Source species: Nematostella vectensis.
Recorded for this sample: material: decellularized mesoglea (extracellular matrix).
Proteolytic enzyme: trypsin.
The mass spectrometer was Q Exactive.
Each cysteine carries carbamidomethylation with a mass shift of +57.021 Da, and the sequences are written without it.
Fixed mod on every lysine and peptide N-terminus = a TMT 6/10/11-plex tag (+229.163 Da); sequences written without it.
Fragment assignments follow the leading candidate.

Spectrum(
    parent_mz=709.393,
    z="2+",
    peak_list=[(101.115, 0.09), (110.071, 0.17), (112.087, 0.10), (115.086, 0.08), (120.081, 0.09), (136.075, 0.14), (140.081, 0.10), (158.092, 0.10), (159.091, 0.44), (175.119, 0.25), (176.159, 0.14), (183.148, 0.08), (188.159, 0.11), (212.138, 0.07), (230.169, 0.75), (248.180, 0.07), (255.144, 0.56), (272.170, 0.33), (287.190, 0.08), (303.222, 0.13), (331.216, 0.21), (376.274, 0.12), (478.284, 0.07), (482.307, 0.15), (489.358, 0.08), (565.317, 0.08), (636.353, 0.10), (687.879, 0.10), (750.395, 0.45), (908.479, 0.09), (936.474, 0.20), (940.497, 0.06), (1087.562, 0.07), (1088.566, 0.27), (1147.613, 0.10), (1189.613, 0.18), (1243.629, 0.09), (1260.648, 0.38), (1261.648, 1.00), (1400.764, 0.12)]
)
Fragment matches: y1 175.12 | y2 272.17 | y4 482.31 | y8 940.50 | y9 1087.56 | b1 331.22 | b2 478.28 | b3 565.32 | b4 636.35 | b5 750.40 | b6 936.47 | y1-NH3 158.09 | y2-NH3 255.14 | a1 303.22 | a6 908.48 | imm R-NH3 112.09 | imm F 120.08 | imm W 159.09 | whole tag 230.17
Top candidate: TFSANWPIPR
Assignment confidence: confident, 99%
Modified residues: only the fixed ones
Backbone bonds with an ion: 8 of 9
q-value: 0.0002
Protein: Uncharacterized protein (NEMVEDRAFT_v1g242913, A7S516)
Species: Nematostella vectensis
Observed mass: 1416.771 Da
Stretches of unproven order: P7-I8